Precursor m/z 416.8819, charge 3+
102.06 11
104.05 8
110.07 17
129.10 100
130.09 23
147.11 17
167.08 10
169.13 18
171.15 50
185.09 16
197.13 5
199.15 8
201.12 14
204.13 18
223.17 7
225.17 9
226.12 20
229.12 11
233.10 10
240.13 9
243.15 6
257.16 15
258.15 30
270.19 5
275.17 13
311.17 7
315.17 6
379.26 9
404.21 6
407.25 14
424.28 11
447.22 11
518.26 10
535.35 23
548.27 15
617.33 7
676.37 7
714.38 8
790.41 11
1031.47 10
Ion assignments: 147.11: y1 | 275.17: y2 | 447.22: y4 | 548.27: y5 | 676.37: y6 | 790.41: y7 | 199.15: b2 | 129.10: y1-H2O | 130.09: y1-NH3 | 257.16: y2-H2O | 258.15: y2-NH3 | 171.15: a2 | 102.06: immonium E | 104.05: immonium M
Putative peptide: VVEMNKTGDQK
Estimated confidence: confident, 99%
Close rivals: none
Modified residues: none
Chemical formula: C51H89N15O19S
Monoisotopic mass: 1247.6180 Da
Mass error: +4.7 ppm
Intensity explained: 52%
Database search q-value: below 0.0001
Order not fixed by the main ion series: E3-M4, G8-D9
Another precursor seems to contribute: RIHKPVNAEGK, charge 3, m/z 416.91; its peaks: 204.13: y2 | 270.19: b2 | 404.21: y4 | 407.25: b3 | 518.26: y5 | 535.35: b4 | 617.33: y6 | 714.38: y7

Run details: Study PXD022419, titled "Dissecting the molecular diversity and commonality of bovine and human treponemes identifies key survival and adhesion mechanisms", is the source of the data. Sample conditions: material: cell pellet. Proteolytic enzyme: trypsin. Measurements were performed with Q Exactive as the instrument.